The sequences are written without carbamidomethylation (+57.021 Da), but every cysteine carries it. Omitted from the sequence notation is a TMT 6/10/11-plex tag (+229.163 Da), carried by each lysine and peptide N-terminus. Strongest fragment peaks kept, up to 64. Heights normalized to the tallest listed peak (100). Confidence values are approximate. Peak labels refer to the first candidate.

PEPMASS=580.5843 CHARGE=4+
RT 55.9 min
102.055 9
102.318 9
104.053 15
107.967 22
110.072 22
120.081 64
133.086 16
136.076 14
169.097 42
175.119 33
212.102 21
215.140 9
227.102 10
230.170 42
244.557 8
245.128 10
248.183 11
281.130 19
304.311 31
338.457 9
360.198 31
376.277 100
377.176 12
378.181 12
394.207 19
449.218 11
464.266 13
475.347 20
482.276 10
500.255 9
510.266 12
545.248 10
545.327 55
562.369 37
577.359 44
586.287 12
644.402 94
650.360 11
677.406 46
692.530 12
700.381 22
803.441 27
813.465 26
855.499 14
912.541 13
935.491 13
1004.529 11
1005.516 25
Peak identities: 376.277 = y1+ +K, 475.347 = y2+ +V, 677.406 = y4+ +DS, 545.327 = b3+ +LMA, 644.402 = b4+ +V, 855.499 = b6+ +PN, 102.055 = E immonium, 104.053 = M immonium, 230.170 = tag ion
Sequences that fit:
  LMAVPNLSMLETIDSVK, very likely, 90%
Modifications: only the fixed ones
Formula: C97[13C]8H181N21[15N]2O30S2
Calculated mass: 2318.2995 Da
Error: +3.7 ppm
Matched intensity: 35%
Cleavages seen: 6 of 16
From protein: Pyridoxal phosphate homeostasis protein (Plpbp, A0ABK0LN13)
Measured neutral mass: 2318.308 Da
Residues the ladder does not order: L1-A3, P5-N6, L7-I13, D14-S15

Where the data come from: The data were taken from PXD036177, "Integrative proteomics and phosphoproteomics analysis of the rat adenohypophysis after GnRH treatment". The sample is from Rattus norvegicus. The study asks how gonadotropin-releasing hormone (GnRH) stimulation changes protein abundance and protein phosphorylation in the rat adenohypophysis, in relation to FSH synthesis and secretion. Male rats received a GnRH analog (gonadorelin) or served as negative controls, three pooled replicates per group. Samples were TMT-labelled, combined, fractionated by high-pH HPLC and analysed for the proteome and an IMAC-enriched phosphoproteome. Sample conditions: material: adenohypophysis; multiplexed conditions: negative control and GnRH (gonadorelin) treated. Protease: trypsin. Data were collected with HCD fragmentation on Q Exactive HF.